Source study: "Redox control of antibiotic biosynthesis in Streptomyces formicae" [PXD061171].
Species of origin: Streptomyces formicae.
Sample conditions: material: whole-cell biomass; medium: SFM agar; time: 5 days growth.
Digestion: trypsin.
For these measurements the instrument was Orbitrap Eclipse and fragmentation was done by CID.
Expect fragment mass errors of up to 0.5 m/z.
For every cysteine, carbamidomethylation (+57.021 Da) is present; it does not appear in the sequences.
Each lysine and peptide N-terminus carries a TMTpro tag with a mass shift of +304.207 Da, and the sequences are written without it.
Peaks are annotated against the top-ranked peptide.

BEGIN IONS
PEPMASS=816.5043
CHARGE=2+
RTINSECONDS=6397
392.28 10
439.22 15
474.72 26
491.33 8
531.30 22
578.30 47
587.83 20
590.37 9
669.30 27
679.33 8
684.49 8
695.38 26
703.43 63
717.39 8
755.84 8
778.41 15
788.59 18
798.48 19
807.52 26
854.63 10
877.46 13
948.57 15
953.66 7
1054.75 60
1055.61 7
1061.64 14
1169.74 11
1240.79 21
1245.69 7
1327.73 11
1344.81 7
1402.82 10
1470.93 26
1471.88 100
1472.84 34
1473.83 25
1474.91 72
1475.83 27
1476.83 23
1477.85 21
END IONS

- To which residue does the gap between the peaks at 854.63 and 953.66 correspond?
  Taking the difference yields 99.03, in agreement with valine (V), residue mass 99.07.

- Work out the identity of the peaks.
  y(10)	1054.75
b(3)	578.30
precursor-H2O^2	807.52
y(12)	1240.79
b(7)	948.57
b(5)	778.41
b(8)	1061.64
b(6)	877.46
y(11)	1169.74
y(8)	854.63
b(1)	392.28
y(6)	684.49
b(4)	679.33
b(11)	1344.81
b(10)	1245.69
y(9)	953.66
y(10) isotope	1055.61

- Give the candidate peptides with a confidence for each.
  SADTVVALLAVLR
Match confidence: 0.99

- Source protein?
  Siderophore biosynthesis non-ribosomal peptide synthetase modules, Bacillibactin synthetase component F (KY5_4567, A0A291QDQ7), residues 524 to 536.

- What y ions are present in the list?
  y6, y8, y9, y10, y11 and y12.

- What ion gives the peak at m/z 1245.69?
  The m/z 1245.69 peak is b(10), meaning the first 10 residues (SADTVVALLA), charge 1+.